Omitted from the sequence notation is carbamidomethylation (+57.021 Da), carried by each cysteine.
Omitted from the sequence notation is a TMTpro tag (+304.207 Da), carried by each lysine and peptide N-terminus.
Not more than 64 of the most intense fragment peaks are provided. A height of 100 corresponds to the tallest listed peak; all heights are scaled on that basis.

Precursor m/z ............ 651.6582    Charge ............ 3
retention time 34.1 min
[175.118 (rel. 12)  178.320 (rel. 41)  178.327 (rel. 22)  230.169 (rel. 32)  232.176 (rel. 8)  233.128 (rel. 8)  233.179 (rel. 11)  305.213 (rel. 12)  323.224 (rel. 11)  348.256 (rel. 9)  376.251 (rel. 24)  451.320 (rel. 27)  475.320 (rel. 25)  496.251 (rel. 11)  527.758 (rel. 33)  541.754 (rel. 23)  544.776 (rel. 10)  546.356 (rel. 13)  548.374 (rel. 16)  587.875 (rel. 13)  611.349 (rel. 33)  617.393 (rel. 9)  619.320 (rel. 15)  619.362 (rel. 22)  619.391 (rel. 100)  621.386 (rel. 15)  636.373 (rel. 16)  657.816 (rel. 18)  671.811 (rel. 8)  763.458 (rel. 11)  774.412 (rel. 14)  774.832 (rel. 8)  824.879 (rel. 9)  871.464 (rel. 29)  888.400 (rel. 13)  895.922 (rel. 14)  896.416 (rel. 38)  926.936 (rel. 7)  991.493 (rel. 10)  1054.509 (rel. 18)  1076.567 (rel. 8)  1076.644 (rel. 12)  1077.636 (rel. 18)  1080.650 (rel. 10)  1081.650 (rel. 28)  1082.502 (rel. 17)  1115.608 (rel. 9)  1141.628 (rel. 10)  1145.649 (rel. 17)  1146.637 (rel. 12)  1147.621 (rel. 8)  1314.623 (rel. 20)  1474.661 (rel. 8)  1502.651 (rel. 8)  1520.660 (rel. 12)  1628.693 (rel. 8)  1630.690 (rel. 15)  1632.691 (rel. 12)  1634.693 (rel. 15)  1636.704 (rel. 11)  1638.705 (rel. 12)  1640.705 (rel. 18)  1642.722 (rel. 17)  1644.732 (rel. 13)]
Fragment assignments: 305.213: whole tag, 451.320: y1, 541.754: b6++, 611.349: y2, 671.811: b8++, 774.412: y3, 871.464: y4, 1054.509: a6, 1082.502: b6, 1474.661: a9, 1502.651: b9
Top candidate: REACTCPYCK (0.90)
Mods: only the fixed ones
Protein match: Transcription factor Sp1 (SP1, P08047)

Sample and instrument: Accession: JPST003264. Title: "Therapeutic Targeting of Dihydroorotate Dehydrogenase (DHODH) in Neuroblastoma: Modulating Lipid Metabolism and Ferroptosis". The sample originates from Homo sapiens. The study tests whether the multi-kinase inhibitor Regorafenib acts through DHODH inhibition in neuroblastoma. Proteomes of SK-N-BE(2)C cells treated with Regorafenib or DMSO were compared with DHODH shRNA knockdown and LacZ control cells, three biological replicates each. All samples were multiplexed in one TMTpro 18-plex set and fractionated. Cells lysed in SDC/SLS phase-transfer buffer, reduced, alkylated, Lys-C/trypsin digested, TMTpro 18-plex labelled, pooled, high-pH reversed-phase fractionated into 8 fractions; nano-LC C18 50 min gradient, Orbitrap Fusion Lumos DDA HCD MS2. Sample conditions: strain: SK-N-BE(2)C; material: cells; medium: DMEM with 10% fetal bovine serum; mixed conditions: Regorafenib vs DMSO vehicle, DHODH shRNA knockdown vs LacZ control; fraction: fraction 7. Digestion: trypsin. The mass spectrometer used was Orbitrap Fusion Lumos, with HCD as the fragmentation method.